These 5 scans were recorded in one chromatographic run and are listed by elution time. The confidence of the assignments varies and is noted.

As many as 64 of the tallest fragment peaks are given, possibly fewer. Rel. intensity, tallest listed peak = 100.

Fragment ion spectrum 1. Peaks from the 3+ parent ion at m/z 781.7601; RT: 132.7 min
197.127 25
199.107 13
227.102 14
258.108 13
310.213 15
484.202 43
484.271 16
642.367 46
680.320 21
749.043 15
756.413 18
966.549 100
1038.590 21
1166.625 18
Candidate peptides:
1. VAPEEQPVLLTEAPLNPK(cam)ANR - 35%
Marked peaks:
197.127 25 internal PV
199.107 13 internal PE-CO
227.102 14 internal PE
258.108 13 internal EQ
310.213 15 internal PVL
484.202 43 internal PEEQ
484.271 16 ?
642.367 46 y5
680.320 21 internal PEEQPV
749.043 15 ?
756.413 18 y6
966.549 100 y8
1038.590 21 ?
1166.625 18 y10

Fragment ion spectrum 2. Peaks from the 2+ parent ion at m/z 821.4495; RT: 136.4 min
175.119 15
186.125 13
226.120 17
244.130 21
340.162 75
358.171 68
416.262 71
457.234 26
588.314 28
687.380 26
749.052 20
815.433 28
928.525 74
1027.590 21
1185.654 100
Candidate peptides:
1. (cam)-VSNVGTVLQVGDGIAR - 75%
Marked peaks:
175.119 15 y1
186.125 13 ?
226.120 17 b2-H2O
244.130 21 b2
340.162 75 b3-H2O
358.171 68 b3
416.262 71 y4
457.234 26 b4
588.314 28 y6
687.380 26 y7
749.052 20 ?
815.433 28 y8
928.525 74 y9
1027.590 21 y10
1185.654 100 y12

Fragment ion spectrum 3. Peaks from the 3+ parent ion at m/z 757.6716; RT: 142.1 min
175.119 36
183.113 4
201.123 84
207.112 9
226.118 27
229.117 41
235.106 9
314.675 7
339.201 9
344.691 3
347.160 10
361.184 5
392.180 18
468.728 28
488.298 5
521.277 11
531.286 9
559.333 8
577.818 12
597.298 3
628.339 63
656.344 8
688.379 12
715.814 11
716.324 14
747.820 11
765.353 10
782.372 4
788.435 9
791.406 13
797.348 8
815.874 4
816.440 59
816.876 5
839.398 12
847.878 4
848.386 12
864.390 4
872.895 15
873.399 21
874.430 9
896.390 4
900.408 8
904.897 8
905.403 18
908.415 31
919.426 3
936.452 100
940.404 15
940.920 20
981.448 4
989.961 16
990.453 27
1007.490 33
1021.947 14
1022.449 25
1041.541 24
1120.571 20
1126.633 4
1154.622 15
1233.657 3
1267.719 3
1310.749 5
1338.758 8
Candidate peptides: unknown

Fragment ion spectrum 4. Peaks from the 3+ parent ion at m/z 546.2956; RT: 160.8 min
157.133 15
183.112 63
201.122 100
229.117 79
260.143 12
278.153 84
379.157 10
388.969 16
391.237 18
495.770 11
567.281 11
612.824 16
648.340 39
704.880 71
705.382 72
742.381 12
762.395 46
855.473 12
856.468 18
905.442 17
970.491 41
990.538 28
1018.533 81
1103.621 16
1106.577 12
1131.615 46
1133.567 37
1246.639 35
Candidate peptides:
1. LDLAGRELTNYLMK - 85%
Modified residues: none
Order taken from the database: G5-Y11, M13-K14
Marked peaks:
157.133 15 ?
183.112 63 ?
201.122 100 a2
229.117 79 b2
260.143 12 y2-H2O
278.153 84 y2
379.157 10 internal TNY
388.969 16 ?
391.237 18 y3
495.770 11 ?
567.281 11 ?
612.824 16 y10^2
648.340 39 y11^2
704.880 71 y12^2
705.382 72 y12^2 isotope
742.381 12 ?
762.395 46 y13^2
855.473 12 ?
856.468 18 ?
905.442 17 ?
970.491 41 ?
990.538 28 ?
1018.533 81 ?
1103.621 16 ?
1106.577 12 ?
1131.615 46 ?
1133.567 37 ?
1246.639 35 b11

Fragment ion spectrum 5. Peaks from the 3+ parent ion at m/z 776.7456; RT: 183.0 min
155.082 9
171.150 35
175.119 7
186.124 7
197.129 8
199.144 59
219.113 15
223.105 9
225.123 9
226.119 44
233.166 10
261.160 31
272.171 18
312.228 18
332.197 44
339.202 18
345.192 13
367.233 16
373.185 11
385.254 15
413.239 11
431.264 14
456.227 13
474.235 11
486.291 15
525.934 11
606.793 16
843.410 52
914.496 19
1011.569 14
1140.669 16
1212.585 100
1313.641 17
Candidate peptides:
1. VVLFALPGAFTPTC(cam)SSTH(cam)LPR - 35%
Marked peaks:
155.082 9 internal PG
171.150 35 a2
175.119 7 y1
186.124 7 ?
197.129 8 ?
199.144 59 b2
219.113 15 internal FA
223.105 9 ?
225.123 9 ?
226.119 44 internal PGA
233.166 10 internal LF-CO
261.160 31 internal LF
272.171 18 y2
312.228 18 b3
332.197 44 internal LFA
339.202 18 internal ALPG
345.192 13 ?
367.233 16 ?
373.185 11 internal PGAF
385.254 15 y3
413.239 11 ?
431.264 14 internal VLFA
456.227 13 ?
474.235 11 internal PGAFT
486.291 15 ?
525.934 11 ?
606.793 16 y10^2
843.410 52 y15^2
914.496 19 ?
1011.569 14 ?
1140.669 16 ?
1212.585 100 y10
1313.641 17 y11

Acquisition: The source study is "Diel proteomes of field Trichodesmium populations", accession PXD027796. Hand-picked colonies rinsed in filtered seawater, collected on 0.2 µm filters and flash frozen; SDS protein extraction, tube-gel trypsin digestion; 4 h C18 nanoLC gradient on a Q Exactive HF, MS1 m/z 380-1280, data-dependent acquisition. Experimental condition: organism: Trichodesmium; material: colonies of mixed morphology; setting: open ocean surface, subtropical Atlantic; extract: SDS protein extract, tryptic digest. Protease: trypsin. Instrument | Q Exactive HF.